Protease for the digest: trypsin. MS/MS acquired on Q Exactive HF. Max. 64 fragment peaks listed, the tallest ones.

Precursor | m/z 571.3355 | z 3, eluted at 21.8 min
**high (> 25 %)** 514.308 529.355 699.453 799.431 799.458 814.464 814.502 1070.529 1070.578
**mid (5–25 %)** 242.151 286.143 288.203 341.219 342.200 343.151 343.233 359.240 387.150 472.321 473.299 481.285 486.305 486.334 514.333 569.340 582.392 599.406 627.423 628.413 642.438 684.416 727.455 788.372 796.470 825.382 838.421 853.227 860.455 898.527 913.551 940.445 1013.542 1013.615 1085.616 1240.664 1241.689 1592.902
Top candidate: RFPIIGDVDGLGLALR
Assignment confidence: 99%
Mods: none
Error: +3.8 ppm
Measured neutral mass: 1710.985 Da
Residues whose order the peaks leave open: R1-I4, L15-R16
Fragment ions:
y5: 529.355
b7: 799.458
b10: 1070.578
y7: 699.453
b4: 514.308
y8: 814.464
y8-H2O: 796.470
y2: 288.203
y4: 472.321
b6: 684.416
y3: 359.240
b9: 1013.542
int GDVD: 387.150
int GLA: 242.151
y6: 642.438
int GLGL: 341.219
y9: 913.551
y11: 1085.616
b8: 898.527
b12: 1240.664